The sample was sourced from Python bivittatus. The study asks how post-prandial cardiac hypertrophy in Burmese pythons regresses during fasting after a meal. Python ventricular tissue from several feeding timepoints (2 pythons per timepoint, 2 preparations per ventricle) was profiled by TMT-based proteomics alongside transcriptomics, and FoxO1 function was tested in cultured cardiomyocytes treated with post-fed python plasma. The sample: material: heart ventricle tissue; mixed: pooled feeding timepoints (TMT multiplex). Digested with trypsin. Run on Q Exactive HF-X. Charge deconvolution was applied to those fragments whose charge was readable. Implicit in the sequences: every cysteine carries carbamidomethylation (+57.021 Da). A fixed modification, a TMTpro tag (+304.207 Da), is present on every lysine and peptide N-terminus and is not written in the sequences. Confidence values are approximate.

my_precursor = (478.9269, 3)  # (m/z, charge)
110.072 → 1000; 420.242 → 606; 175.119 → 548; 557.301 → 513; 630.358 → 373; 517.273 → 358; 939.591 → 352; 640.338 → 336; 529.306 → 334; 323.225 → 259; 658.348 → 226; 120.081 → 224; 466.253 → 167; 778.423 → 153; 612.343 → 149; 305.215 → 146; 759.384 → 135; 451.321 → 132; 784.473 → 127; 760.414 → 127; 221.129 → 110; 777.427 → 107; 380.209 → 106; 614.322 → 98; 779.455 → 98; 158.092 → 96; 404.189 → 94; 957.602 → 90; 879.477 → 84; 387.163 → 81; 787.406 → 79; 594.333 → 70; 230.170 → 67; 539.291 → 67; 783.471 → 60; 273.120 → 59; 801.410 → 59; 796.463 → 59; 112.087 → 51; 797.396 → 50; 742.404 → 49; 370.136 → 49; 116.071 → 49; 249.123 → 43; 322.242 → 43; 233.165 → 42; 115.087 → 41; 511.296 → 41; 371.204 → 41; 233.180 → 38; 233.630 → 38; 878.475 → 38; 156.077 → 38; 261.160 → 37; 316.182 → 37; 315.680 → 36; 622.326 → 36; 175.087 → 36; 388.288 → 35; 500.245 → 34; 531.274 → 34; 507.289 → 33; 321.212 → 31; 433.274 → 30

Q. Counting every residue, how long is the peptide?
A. 9 residues in total.

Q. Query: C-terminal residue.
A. That is arginine (R).

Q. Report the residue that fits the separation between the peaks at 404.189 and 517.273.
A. The distance between the peaks is 113.084, which fits the residue mass of leucine or isoleucine (L/I), 113.084.

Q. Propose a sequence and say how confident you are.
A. DHTFILNDR
Confidence: confident

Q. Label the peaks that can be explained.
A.
imm(H): 110.072
b1: 420.242
y1: 175.119
b2: 557.301
y5: 630.358
y4: 517.273
b3-H2O: 640.338
a2: 529.306
b3: 658.348
imm(F): 120.081
y5-H2O: 612.343
intact tag: 305.215
internal TF-CO: 221.129
y6: 777.427
y6-H2O^2+: 380.209
y1-NH3: 158.092
y3: 404.189
y3-NH3: 387.163
b4-H2O: 787.406
b2-H2O: 539.291
y2-NH3: 273.120
imm(R-NH3): 112.087
internal TF: 249.123
internal FI-CO: 233.165
y7: 878.475
internal FI: 261.160
y5^2+: 315.680
y4-NH3: 500.245
b6-H2O^2+: 507.289

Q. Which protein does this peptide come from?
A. Jupiter microtubule associated homolog 2 (JPT2, A0A9F2NHC3), residues 71 to 79.